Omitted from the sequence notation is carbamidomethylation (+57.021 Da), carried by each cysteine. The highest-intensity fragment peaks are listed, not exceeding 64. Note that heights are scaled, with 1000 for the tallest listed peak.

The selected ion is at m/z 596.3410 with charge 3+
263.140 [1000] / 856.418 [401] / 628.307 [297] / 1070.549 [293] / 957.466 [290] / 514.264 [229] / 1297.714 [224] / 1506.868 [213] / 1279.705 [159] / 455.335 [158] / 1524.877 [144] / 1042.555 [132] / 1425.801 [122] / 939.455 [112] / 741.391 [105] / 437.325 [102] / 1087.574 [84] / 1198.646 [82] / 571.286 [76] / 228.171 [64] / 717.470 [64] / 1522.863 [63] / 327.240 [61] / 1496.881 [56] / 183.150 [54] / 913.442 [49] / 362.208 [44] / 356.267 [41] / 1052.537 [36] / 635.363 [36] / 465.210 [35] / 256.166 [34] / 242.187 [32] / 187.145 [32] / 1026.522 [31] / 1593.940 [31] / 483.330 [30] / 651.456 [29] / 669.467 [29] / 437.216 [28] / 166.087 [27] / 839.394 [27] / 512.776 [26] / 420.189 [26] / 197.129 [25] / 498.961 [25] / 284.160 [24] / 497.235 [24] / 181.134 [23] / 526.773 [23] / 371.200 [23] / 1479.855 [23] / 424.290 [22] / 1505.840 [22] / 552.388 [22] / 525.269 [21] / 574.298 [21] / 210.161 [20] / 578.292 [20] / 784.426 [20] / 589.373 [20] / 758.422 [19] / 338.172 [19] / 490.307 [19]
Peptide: REIDGGLDTIKVKVPF
Probability: 99%
Modified residues: none | Elemental formula: C81H135N21O24 | Calculated mass: 1785.9989 Da | From protein: Electron transfer flavoprotein subunit beta (etfb-1, Q9TXI4) | Location: 162-177 | Cleavage: one end was not made by the enzyme
Assigned peaks:
- 263.140: y_2
- 856.418: b_8
- 628.307: b_6
- 1070.549: b_10
- 957.466: b_9
- 514.264: b_4
- 1297.714: b_12
- 1506.868: b_14-H2O
- 1279.705: b_12-H2O
- 455.335: int. KVKV
- 1524.877: b_14
- 1042.555: a_10
- 1425.801: b_13
- 939.455: b_9-H2O
- 741.391: b_7
- 1198.646: b_11
- 571.286: b_5
- 228.171: int. KV
- 717.470: y_6
- 327.240: int. VKV
- 1496.881: a_14
- 362.208: y_3
- 356.267: int. KVK
- 1052.537: b_10-H2O
- 242.187: int. IK
- 166.087: y_1
- 839.394: b_8-NH3
- 197.129: int. VP
- 497.235: b_4-NH3
- 526.773: b_10-H2O^2
- 371.200: b_7^2
- 424.290: int. VKVP
- 589.373: y_5
- 490.307: y_4

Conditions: Biological source: Caenorhabditis elegans. The sample: strain: syp-4::ha(ie29); gfp::cosa-1(meIs8); genotype: HA-tagged SYP-4, GFP-tagged COSA-1; material: meiotic nuclei from germline; time: young adult (48 hours after L1); medium: peptone-enriched nematode growth medium with E. coli OP50; treatment: bait: anti-HA antibody (SYP-4::HA); extract: anti-HA immunoprecipitation, in-gel digestion. Digested with chymotrypsin.